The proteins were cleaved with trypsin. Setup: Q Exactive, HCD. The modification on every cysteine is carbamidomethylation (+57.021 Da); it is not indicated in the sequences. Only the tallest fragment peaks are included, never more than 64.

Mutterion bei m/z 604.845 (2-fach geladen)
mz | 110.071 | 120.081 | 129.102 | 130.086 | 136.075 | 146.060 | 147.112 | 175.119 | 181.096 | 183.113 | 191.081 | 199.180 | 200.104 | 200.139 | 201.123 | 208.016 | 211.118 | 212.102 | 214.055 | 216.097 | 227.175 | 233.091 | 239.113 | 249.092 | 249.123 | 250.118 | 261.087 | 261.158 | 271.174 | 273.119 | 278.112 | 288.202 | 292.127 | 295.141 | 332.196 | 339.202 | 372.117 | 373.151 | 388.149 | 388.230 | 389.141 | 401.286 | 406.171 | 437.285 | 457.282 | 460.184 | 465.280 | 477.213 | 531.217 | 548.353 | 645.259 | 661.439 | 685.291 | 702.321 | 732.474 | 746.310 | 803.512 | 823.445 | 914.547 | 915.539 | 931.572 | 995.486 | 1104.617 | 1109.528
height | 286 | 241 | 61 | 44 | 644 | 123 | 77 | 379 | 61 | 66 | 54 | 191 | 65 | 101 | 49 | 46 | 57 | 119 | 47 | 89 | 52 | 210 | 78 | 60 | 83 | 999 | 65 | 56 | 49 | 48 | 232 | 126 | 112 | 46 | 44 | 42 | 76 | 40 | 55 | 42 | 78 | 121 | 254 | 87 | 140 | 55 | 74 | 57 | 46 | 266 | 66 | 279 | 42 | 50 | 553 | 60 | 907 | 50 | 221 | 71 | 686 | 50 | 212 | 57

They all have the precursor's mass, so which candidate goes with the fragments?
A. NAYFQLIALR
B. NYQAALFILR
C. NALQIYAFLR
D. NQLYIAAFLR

B, peptide NYQAALFILR.

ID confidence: 0.99
Assigned peaks: 175.119 (y1), 288.202 (y2), 401.286 (y3), 548.353 (y4), 661.439 (y5), 732.474 (y6), 803.512 (y7), 931.572 (y8), 278.112 (b2), 406.171 (b3), 477.213 (b4), 271.174 (y2-NH3), 914.547 (y8-NH3), 261.087 (b2-NH3), 389.141 (b3-NH3), 460.184 (b4-NH3), 531.217 (b5-NH3), 250.118 (a2), 199.180 (int. IL-CO), 200.104 (int. QA), 227.175 (int. IL), 261.158 (int. LF), 292.127 (int. YQ), 332.196 (int. ALF), 120.081 (imm(F)), 136.075 (imm(Y))